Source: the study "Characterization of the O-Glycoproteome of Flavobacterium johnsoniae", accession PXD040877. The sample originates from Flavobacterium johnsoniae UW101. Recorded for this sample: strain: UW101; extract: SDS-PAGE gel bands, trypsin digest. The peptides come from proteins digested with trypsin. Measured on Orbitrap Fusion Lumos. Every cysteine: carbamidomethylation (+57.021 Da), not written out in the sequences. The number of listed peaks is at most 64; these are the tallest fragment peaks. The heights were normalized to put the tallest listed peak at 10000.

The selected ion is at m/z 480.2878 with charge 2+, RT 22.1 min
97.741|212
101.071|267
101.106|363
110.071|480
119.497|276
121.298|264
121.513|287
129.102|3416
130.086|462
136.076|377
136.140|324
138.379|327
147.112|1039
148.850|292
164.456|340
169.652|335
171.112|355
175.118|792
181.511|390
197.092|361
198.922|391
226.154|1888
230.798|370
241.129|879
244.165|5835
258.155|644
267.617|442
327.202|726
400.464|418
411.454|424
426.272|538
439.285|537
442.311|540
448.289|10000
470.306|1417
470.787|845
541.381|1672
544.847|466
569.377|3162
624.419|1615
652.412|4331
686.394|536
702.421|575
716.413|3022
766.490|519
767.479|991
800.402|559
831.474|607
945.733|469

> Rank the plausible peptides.
TRIVVM(ox)PK - 0.99

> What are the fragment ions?
101.106 is immonium K, 129.102 is y_1-H2O, 130.086 is y_1-NH3, 147.112 is y_1, 226.154 is y_2-H2O, 241.129 is b_2-NH3, 244.165 is y_2, 258.155 is b_2, 327.202 is y_3-CH4SO, 426.272 is y_4-CH4SO, 442.311 is a_4, 448.289 is precursor-CH4SO²⁺, 470.306 is b_4, 541.381 is a_5, 569.377 is b_5, 652.412 is b_6-CH4SO, 702.421 is y_6, 716.413 is b_6